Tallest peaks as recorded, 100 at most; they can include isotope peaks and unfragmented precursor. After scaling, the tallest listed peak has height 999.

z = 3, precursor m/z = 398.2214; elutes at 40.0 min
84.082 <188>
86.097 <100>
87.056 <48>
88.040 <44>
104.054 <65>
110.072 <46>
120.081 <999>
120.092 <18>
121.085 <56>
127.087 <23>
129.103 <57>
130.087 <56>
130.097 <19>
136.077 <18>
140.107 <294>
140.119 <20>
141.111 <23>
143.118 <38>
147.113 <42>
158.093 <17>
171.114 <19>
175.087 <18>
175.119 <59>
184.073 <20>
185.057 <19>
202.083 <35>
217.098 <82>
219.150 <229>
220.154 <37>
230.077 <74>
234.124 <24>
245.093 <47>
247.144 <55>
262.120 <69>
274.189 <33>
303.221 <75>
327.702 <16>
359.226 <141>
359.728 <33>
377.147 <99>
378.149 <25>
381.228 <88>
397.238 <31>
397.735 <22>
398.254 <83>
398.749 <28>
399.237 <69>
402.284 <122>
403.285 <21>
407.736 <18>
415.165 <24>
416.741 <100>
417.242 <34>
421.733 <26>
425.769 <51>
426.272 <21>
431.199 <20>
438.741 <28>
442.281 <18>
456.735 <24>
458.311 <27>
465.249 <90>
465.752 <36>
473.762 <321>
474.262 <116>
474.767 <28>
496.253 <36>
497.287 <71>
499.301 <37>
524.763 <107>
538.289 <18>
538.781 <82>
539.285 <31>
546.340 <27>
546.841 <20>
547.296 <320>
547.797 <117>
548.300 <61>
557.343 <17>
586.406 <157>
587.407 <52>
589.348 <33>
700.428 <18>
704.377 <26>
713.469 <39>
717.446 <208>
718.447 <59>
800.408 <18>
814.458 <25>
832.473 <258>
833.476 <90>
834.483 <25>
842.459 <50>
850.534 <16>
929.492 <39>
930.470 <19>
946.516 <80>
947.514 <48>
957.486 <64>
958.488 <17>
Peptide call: VFNDMK(+56.03)VRK
Confidence: 0.90
Next best: n/a
Chemical formula: C53H89N15O14S
Monoisotopic mass: 1191.6434 Da
Precursor error: -0.9 ppm
Matched intensity: 70%
Precursor neutral mass: 1191.642 Da
Order not fixed by the main ion series: V7-R8
Marked peaks: imm K-NH3 at 84.082, imm N at 87.056, imm D at 88.040, imm M at 104.054, imm F at 120.081, imm F isotope at 121.085, y1-H2O at 129.103, y1-NH3 at 130.087, y1 at 147.113, int. ND-CO at 202.083, a2 at 219.150, a2 isotope at 220.154, int. ND at 230.077, int. FN-CO at 234.124, b2 at 247.144, int. FN at 262.120, y5^2 at 359.226, y5^2 isotope at 359.728, int. FND at 377.147, int. FND isotope at 378.149, y3 at 402.284, y3 isotope at 403.285, y6-H2O^2 at 407.736, y6^2 at 416.741, y6^2 isotope at 417.242, int. DMK(+56.03) at 431.199, y7-NH3^2 at 465.249, y7-NH3^2 isotope at 465.752, y7^2 at 473.762, y7^2 isotope at 474.262, y7^2 2nd isotope at 474.767, y8-H2O^2 at 538.289, y8-NH3^2 at 538.781, y8-NH3^2 isotope at 539.285, y8^2 at 547.296, y8^2 isotope at 547.797, y8^2 2nd isotope at 548.300, y4 at 586.406, y4 isotope at 587.407, y5 at 717.446, y5 isotope at 718.447, y6-H2O at 814.458, y6 at 832.473, y6 isotope at 833.476, y6 2nd isotope at 834.483, y7-NH3 at 929.492, y7 at 946.516, y7 isotope at 947.514

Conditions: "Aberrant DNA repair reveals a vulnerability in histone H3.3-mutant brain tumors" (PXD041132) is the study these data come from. Sampled organism(s): Homo sapiens. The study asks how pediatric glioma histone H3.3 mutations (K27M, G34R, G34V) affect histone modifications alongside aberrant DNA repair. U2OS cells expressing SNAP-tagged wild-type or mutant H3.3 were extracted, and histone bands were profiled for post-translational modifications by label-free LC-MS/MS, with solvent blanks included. Recorded for this sample: strain: U2OS; material: cells (histone gel bands from total extract). The peptides result from digestion with trypsin. Setup: Q Exactive HF, HCD.